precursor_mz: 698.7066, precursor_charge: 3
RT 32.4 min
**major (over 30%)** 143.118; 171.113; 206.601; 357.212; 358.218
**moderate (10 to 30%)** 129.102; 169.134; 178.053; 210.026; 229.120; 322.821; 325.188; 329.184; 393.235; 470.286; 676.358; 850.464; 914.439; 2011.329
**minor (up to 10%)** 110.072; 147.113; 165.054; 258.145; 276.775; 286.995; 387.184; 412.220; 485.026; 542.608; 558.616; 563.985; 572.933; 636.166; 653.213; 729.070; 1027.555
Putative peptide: AVTGVEVSPVQLGGAM[Oxidation]VHAQK - probable, 90%
Precursor error: +1.9 ppm; Cleavages seen: 6 of 20; Observed mass: 2093.098 Da
Fragment annotation: 110.072 is Imm-H, 129.102 is y1-H2O, 143.118 is a2, 147.113 is y1, 171.113 is b2, 258.145 is y2-NH3, 325.188 is int. PVQ, 329.184 is b4, 357.212 is int. VTGV, 412.220 is int. SPVQ, 676.358 is y13++, 914.439 is y9, 1027.555 is y10

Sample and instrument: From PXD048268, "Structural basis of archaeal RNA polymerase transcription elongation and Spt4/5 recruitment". The sample was sourced from Pyrococcus furiosus. Proteins were cut into peptides with trypsin. The peptides were measured on Q Exactive HF.